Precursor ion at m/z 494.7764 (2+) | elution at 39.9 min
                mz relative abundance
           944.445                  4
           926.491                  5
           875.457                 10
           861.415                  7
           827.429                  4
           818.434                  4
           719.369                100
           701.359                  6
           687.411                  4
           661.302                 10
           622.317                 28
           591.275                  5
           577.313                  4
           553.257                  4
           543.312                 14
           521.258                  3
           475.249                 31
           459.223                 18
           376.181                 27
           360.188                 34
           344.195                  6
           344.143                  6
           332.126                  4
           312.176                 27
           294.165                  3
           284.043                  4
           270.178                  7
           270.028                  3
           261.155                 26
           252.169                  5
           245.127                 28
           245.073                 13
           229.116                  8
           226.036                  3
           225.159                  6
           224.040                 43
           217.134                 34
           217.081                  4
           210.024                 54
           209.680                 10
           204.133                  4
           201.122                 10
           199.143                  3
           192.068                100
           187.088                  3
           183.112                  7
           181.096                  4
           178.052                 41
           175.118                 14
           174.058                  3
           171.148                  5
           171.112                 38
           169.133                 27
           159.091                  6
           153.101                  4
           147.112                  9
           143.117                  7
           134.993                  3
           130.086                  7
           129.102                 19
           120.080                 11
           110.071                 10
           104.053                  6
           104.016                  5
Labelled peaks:
147.112  y1 +K
204.133  y2 +G
261.155  y3 +G
376.181  y4 +D
475.249  y5 +V
622.317  y6 +F
719.369  y7 +P
360.188  y7²⁺
818.434  y8 +V
875.457  y9 +G
171.112  b2 +IG
270.178  b3 +V
129.102  y1-H2O
130.086  y1-NH3
701.359  y7-H2O
153.101  b2-H2O
252.169  b3-H2O
143.117  a2
344.195  int(VPF)
459.223  int(PFVD)
120.080  imm(F)
Peptide matches:
  IGVPFVDGGK (99%)
Modifications: none | Monoisotopic mass: 987.5389 Da | Error: -0.7 ppm | Intensity explained: 42% | Bond coverage: 9 of 9 | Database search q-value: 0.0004 | Order taken from the database: none

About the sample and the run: The proteins had been digested by trypsin. Data acquired on Q Exactive HF.